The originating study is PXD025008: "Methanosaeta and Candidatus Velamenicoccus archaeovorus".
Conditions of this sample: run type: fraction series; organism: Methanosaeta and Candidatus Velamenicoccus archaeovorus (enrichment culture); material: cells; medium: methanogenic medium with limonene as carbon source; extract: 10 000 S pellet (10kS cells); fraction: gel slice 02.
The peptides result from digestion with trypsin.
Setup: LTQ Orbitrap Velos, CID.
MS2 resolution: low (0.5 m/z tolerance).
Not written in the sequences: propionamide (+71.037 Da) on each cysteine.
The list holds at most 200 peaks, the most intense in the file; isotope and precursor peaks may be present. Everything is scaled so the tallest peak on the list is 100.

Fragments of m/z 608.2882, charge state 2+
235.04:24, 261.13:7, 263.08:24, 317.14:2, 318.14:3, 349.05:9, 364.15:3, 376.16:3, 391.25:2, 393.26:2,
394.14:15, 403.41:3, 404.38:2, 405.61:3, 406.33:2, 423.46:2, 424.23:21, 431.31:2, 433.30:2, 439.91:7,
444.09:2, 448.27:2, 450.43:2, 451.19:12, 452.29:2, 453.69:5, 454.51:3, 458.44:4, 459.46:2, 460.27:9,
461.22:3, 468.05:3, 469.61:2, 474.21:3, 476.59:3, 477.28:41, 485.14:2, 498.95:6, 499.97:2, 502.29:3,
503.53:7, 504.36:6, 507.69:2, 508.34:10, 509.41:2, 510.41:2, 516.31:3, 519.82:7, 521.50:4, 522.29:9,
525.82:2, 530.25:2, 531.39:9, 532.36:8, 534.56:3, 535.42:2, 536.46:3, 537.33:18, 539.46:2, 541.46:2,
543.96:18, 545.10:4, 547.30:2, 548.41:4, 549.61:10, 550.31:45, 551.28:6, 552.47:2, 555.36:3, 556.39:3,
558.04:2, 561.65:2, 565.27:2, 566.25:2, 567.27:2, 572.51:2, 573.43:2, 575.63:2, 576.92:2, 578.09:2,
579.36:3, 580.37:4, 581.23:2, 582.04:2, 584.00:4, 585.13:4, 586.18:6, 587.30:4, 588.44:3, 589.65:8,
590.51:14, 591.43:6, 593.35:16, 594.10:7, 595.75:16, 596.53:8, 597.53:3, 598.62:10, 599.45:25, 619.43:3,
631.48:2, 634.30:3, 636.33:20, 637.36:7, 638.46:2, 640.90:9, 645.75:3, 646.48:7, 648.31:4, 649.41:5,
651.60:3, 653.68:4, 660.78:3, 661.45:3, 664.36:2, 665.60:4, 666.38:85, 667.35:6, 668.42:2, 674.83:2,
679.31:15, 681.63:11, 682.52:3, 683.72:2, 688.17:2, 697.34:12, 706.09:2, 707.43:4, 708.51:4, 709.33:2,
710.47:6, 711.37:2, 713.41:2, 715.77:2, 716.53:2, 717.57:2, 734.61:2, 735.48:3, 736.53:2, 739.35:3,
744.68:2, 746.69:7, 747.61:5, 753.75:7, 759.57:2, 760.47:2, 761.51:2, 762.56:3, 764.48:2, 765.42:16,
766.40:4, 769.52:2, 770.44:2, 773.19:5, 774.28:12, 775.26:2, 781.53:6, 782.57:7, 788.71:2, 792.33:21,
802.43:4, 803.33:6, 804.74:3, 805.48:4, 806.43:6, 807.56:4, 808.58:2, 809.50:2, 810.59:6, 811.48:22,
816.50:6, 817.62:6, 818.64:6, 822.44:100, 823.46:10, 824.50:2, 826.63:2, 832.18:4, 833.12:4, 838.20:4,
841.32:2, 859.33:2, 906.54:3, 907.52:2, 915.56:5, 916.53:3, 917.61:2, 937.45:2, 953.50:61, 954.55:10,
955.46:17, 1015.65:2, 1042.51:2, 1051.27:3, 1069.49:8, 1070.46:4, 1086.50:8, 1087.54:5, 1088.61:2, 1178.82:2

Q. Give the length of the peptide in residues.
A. 10 residues in total.

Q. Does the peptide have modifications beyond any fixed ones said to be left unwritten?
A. No, none to report.

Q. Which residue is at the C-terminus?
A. Lysine [K].

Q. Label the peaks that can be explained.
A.
* 261.13 = y(2) +NK
* 424.23 = y(3) +Y
* 537.33 = y(4) +L
* 666.38 = y(5) +E
* 765.42 = y(6) +V
* 822.44 = y(7) +G
* 953.50 = y(8) +M
* 477.28 = y(8)^2+
* 263.08 = b(2) +DF
* 394.14 = b(3) +M
* 451.19 = b(4) +G
* 550.31 = b(5) +V
* 679.31 = b(6) +E
* 792.33 = b(7) +L
* 955.46 = b(8) +Y
* 1069.49 = b(9) +N
* 376.16 = b(3)-H2O
* 774.28 = b(7)-H2O
* 235.04 = a(2)
* 522.29 = a(5)
* 599.45 = precursor-H2O^2+
* 452.29 = b(4) isotope
* 551.28 = b(5) isotope
* 667.35 = y(5) isotope
* 766.40 = y(6) isotope
* 775.26 = b(7)-H2O isotope
* 823.46 = y(7) isotope
* 954.55 = y(8) isotope
* 1070.46 = b(9) isotope

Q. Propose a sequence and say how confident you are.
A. {"DFMGVELYNK": "near certain"}

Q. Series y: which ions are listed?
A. y2, y3, y4, y5, y6, y7 and y8.

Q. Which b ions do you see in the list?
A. b2, b3, b4, b5, b6, b7, b8 and b9.